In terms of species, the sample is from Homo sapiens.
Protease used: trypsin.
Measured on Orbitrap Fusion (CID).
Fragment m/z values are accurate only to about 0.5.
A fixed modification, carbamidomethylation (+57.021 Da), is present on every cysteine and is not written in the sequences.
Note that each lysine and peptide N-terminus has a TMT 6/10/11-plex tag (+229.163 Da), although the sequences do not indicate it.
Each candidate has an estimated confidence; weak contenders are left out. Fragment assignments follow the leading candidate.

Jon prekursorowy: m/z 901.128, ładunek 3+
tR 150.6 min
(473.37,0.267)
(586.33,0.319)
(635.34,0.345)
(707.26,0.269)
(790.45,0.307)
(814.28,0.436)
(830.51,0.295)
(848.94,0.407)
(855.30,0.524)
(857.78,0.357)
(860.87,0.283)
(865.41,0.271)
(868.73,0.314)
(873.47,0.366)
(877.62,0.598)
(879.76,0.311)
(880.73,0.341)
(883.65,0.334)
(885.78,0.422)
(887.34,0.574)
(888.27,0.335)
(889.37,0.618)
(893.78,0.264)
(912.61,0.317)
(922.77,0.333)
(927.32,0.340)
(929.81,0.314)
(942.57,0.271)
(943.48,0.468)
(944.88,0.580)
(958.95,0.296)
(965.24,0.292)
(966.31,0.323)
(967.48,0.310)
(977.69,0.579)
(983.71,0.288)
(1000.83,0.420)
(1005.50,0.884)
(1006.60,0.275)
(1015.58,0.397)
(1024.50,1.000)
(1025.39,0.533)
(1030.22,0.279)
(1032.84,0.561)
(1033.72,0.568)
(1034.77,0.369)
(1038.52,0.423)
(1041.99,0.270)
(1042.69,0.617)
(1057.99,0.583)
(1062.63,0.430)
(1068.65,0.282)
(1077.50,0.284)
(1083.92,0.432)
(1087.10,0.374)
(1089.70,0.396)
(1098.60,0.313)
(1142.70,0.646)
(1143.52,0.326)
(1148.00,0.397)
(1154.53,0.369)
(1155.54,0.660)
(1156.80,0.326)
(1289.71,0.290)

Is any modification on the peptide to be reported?
None.

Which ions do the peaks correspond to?
y5 (635.34) | y7 (877.62) | y8 (1005.50) | y9 (1142.70) | y10 (1289.71) | y13²⁺ (830.51) | y15²⁺ (944.88) | b3 (473.37) | b4 (586.33) | b7 (943.48) | b8 (1042.69) | b9 (1155.54) | b11²⁺ (707.26) | b13²⁺ (848.94) | b15²⁺ (977.69) | b17²⁺ (1083.92) | b18²⁺ (1148.00) | y8 iso1 (1006.60) | y9 iso1 (1143.52)

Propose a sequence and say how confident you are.
1) DAGLLDEVIQEFHQELVETMR 99%

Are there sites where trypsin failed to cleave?
No missed cleavages.

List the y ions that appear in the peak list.
y5, y7, y8, y9, y10, y13 and y15.

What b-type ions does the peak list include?
b3, b4, b7, b8, b9, b11, b13, b15, b17 and b18.